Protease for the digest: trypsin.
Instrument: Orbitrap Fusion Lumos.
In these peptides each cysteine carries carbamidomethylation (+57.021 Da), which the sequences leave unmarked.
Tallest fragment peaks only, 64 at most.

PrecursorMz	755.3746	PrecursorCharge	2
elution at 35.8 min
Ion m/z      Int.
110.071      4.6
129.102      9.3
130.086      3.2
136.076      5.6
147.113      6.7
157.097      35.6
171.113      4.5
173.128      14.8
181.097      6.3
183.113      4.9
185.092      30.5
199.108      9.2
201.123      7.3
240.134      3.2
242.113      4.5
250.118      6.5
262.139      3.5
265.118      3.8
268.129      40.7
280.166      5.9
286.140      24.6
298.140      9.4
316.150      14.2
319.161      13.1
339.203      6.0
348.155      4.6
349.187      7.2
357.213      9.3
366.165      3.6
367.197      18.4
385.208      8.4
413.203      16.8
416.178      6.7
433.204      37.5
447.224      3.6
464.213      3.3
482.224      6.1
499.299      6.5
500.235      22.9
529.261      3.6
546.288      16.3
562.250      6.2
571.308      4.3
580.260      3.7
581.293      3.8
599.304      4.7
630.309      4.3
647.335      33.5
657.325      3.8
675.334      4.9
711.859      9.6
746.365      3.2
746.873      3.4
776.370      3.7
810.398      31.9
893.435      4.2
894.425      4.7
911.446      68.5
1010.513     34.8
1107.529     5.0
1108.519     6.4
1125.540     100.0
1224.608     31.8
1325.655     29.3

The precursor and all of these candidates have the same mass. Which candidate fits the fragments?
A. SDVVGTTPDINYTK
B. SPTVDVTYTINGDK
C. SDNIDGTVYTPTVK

It is B, SPTVDVTYTINGDK.

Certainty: confident
Peaks accounted for: {"129.102": "y1-H2O", "130.086": "y1-NH3", "136.076": "immonium Y", "147.113": "y1", "157.097": "a2", "171.113": "PT-CO internal", "173.128": "TV-CO internal", "181.097": "PT-H2O internal", "183.113": "TV-H2O internal", "185.092": "b2", "199.108": "PT internal", "201.123": "TV internal", "262.139": "y2", "265.118": "TY internal", "268.129": "b3-H2O", "286.140": "b3", "298.140": "TVD-H2O internal", "316.150": "TVD internal", "319.161": "y3", "348.155": "TYT-H2O internal", "357.213": "a4", "366.165": "TYT internal", "367.197": "b4-H2O", "385.208": "b4", "413.203": "PTVD internal", "416.178": "y4-NH3", "433.204": "y4", "447.224": "y8-H2O(2+)", "482.224": "b5-H2O", "500.235": "b5", "529.261": "y5-NH3", "546.288": "y5", "571.308": "a6", "581.293": "b6-H2O", "599.304": "b6", "630.309": "y6-NH3", "647.335": "y6", "711.859": "y13(2+)", "746.365": "p-H2O(2+)", "746.873": "p-H2O(2+) M+1", "810.398": "y7", "893.435": "y8-H2O", "894.425": "y8-NH3", "911.446": "y8", "1010.513": "y9", "1107.529": "y10-H2O", "1108.519": "y10-NH3", "1125.540": "y10", "1224.608": "y11", "1325.655": "y12"}